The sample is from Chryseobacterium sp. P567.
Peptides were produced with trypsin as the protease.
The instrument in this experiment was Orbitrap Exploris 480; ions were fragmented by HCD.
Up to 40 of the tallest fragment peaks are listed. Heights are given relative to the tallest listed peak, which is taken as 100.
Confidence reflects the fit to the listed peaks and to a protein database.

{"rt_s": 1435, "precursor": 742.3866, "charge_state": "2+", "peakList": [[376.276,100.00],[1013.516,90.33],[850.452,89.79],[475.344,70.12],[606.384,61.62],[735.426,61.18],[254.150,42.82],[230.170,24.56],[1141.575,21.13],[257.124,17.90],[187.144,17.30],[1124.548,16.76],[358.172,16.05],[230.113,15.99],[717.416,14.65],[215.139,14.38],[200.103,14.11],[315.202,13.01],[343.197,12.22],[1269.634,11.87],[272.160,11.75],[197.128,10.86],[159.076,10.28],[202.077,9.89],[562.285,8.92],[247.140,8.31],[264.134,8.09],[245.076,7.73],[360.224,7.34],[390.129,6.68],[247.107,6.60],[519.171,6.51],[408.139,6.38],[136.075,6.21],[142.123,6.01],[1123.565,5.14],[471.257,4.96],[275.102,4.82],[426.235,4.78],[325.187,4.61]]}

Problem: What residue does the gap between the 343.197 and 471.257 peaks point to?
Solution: The step is 128.060; glutamine (Q) has residue mass 128.059 and matches it.

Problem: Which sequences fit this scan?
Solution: LTGAQYDEMVK(+229.16), 99%

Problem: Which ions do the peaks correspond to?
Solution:
mz,ion
376.276,y1
1013.516,y6
850.452,y5
475.344,y2
606.384,y3
735.426,y4
254.150,b3-H2O
230.170,tag ion
1141.575,y7
257.124,internal-GAQ
187.144,a2
1124.548,y7-NH3
358.172,internal-TGAQ
230.113,internal-TGA
717.416,y4-H2O
215.139,b2
200.103,internal-AQ
315.202,a4
343.197,b4
1269.634,y9
272.160,b3
197.128,b2-H2O
159.076,internal-TG
562.285,y7-H2O^2+
245.076,internal-DE
390.129,internal-YDE-H2O
408.139,internal-YDE
136.075,imm. Y
1123.565,y7-H2O
471.257,b5
325.187,b4-H2O

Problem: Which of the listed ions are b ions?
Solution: b2, b3, b4 and b5.

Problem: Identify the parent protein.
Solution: Uncharacterized protein (EU348_15490, A0A411DQ99, Chryseobacterium indologenes), residues 90 to 100.

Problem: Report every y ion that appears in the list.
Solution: y1, y2, y3, y4, y5, y6, y7 and y9.